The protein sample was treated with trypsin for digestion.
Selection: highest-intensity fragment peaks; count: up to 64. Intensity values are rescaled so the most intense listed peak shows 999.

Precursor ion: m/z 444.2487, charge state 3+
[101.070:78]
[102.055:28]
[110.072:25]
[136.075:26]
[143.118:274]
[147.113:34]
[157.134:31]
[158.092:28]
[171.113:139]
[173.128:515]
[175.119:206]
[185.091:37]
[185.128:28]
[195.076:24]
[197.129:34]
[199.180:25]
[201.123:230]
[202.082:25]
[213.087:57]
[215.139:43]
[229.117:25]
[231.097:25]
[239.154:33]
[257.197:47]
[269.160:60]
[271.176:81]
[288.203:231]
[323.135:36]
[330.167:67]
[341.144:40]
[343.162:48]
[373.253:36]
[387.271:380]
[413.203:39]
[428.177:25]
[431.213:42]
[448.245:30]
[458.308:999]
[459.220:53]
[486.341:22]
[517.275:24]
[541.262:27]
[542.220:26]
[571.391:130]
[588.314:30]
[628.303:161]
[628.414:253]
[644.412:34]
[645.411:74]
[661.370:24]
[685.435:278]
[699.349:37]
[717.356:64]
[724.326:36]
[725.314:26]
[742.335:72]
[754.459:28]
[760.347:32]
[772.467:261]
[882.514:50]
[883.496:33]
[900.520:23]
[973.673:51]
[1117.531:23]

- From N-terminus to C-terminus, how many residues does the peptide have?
  Length: 13 residues.

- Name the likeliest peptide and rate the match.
  TVETQSGGLAVLR
Match confidence: 99%
Other candidates: nothing close

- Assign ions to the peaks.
  458.308: y_4
173.128: a_2
387.271: y_3
685.435: y_7
143.118: internal-GL-CO
772.467: y_8
628.414: y_6
288.203: y_2
201.123: b_2
175.119: y_1
171.113: internal-GL
571.391: y_5
271.176: y_2-NH3
101.070: imm(Q)
742.335: b_8-H2O
330.167: b_3
213.087: internal-ET-H2O
882.514: y_9-H2O
431.213: b_4
413.203: b_4-H2O
883.496: y_9-NH3
760.347: b_8
157.134: internal-LA-CO
754.459: y_8-H2O
102.055: imm(E)
158.092: y_1-NH3
185.128: internal-LA
541.262: b_5-H2O
229.117: internal-VE
202.082: internal-SGG
231.097: internal-ET
900.520: y_9

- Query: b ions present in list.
  b2, b3, b4 and b8.

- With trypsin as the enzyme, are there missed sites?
  No, none.

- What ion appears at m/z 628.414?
  That's y_6 at m/z 628.414, in other words the last 6 residues (GLAVLR), charge 1+.